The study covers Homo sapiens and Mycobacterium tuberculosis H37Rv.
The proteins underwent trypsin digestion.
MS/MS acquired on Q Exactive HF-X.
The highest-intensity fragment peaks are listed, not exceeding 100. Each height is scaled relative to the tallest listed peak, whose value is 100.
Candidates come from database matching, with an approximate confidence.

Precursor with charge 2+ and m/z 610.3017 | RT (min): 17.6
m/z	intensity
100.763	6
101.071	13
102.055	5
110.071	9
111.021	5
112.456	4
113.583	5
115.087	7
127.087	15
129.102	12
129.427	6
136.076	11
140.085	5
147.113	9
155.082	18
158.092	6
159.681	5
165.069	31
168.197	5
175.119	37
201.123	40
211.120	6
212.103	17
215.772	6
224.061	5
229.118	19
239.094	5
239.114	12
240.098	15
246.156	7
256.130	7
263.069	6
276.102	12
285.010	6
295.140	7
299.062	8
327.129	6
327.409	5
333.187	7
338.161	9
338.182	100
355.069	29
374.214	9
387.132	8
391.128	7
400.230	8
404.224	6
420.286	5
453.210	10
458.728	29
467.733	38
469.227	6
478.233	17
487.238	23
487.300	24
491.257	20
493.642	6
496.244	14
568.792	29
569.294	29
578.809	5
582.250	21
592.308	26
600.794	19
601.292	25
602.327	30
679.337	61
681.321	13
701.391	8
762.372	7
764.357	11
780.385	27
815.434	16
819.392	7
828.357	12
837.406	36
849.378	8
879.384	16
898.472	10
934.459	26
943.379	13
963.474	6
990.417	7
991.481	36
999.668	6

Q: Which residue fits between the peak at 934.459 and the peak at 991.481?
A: A residue mass of 57.021, that of glycine (G), matches the observed gap of 57.022.

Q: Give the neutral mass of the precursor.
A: The calculation (m/z − 1.00728) × 2 returns 1218.589 Da.

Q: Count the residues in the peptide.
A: 13 residues.

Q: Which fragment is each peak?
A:
| m/z | ion |
|---|---|
| 175.119 | y1 |
| 333.187 | y3 |
| 404.224 | y4 |
| 491.257 | y5 |
| 592.308 | y6 |
| 679.337 | y7 |
| 780.385 | y8 |
| 837.406 | y9 |
| 934.459 | y10 |
| 467.733 | y10^2+ |
| 991.481 | y11 |
| 496.244 | y11^2+ |
| 229.118 | b2 |
| 158.092 | y1-NH3 |
| 762.372 | y8-H2O |
| 819.392 | y9-H2O |
| 458.728 | y10-H2O^2+ |
| 487.238 | y11-H2O^2+ |
| 201.123 | a2 |
| 601.292 | precursor-H2O^2+ |
| 212.103 | internal GPG |
| 256.130 | internal PGT |

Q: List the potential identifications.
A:
1) DLGPGTSTSAASR [confident, 99%]

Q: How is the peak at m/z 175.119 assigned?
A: The annotation at m/z 175.119 is y1, which stands for the last residue (R), charge 1+.